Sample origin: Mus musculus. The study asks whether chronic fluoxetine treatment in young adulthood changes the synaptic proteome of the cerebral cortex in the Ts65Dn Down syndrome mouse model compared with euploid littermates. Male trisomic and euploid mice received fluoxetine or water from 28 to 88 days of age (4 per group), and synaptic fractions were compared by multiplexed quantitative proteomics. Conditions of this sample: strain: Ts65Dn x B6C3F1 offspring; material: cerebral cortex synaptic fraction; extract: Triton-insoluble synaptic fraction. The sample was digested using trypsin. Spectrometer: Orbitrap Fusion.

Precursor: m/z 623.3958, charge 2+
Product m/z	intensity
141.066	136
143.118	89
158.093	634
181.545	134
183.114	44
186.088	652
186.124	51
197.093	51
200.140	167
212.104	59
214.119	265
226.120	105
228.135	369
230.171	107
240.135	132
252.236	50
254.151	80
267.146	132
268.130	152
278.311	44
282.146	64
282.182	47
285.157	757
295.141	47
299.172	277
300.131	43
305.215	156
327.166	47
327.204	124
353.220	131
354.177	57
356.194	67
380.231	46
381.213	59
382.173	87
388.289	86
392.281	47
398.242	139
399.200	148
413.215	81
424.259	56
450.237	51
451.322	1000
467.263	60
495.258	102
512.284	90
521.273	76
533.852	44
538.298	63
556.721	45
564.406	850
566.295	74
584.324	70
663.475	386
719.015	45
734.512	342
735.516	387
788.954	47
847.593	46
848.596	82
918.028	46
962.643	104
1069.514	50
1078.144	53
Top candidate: NAVNLAVLK[+304.2071]
Confidence: high
Alternative assignments: nothing close
Precursor error: -0.5 ppm
Matched intensity: 69%
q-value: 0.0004
Measured neutral mass: 1244.777 Da
Peak labels:
158.093  a2
186.088  b2
186.124  internal-VN-CO
200.140  internal-NL-CO
214.119  internal-VN
228.135  internal-NL
267.146  b3-H2O
268.130  b3-NH3
285.157  b3
299.172  internal-NLA
305.215  intact tag
327.204  internal-VNL
382.173  b4-NH3
398.242  internal-AVNL
399.200  b4
451.322  y1
495.258  b5-NH3
512.284  b5
564.406  y2
566.295  b6-NH3
663.475  y3
734.512  y4
847.593  y5